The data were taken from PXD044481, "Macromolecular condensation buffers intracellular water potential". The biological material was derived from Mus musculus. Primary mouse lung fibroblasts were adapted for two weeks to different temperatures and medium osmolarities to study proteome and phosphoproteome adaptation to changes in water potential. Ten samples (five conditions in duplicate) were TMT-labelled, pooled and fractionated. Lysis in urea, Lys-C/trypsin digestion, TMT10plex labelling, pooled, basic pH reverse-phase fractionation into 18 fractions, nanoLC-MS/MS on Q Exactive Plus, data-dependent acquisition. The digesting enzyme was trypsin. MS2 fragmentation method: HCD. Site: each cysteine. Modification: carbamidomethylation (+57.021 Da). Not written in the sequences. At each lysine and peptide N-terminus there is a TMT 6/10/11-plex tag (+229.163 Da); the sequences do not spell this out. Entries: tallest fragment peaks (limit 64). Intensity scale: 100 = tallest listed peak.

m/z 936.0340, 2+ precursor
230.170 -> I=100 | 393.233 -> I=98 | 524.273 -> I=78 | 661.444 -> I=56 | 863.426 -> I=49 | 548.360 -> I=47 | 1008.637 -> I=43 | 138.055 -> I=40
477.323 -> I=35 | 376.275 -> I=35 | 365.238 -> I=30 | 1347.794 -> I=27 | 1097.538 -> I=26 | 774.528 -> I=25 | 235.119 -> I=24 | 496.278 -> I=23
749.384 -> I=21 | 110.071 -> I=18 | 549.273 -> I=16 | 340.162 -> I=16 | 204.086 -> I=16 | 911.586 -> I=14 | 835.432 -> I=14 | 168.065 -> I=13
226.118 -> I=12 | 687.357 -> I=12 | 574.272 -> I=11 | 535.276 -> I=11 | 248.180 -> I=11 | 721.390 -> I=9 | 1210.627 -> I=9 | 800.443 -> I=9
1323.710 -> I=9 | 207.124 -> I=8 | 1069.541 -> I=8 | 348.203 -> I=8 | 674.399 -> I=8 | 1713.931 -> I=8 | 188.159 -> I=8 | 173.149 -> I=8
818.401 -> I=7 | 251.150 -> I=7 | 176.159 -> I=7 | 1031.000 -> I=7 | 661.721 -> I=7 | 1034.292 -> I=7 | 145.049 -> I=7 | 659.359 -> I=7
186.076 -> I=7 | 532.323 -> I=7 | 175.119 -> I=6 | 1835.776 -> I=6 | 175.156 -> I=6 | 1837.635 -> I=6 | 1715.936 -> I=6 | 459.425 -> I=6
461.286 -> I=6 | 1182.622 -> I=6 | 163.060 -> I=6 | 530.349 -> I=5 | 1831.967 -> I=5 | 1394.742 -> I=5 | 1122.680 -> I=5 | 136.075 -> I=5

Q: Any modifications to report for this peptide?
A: No, there is none to report.

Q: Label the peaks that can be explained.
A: 230.17 whole tag, 393.23 b1, 524.27 b2, 661.44 y4, 863.43 b5, 548.36 y3, 1008.64 y7, 477.32 y2, 376.28 y1, 365.24 a1, 1347.79 y10, 1097.54 b7, 774.53 y5, 235.12 int PH, 496.28 a2, 749.38 b4, 110.07 imm(H), 549.27 b7^2, 340.16 int PQN, 911.59 y6, 835.43 a5, 226.12 int PQ, 687.36 int PQNPHI, 574.27 int PQNPH, 721.39 a4, 1210.63 b8, 1323.71 b9, 207.12 int PH-CO, 1069.54 a7, 348.20 int PHI, 674.40 y10^2, 251.15 int HI, 532.32 int PHIIA, 461.29 int PHII, 1182.62 a8, 530.35 y3-H2O, 1394.74 b10, 1122.68 y8, 136.08 imm(Y)

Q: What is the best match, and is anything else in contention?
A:
1. YMPQNPHIIATK 0.99

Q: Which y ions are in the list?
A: y1, y2, y3, y4, y5, y6, y7, y8 and y10.

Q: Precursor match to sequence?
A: m/z calculated: 936.0343. Resulting error: -0.3 ppm.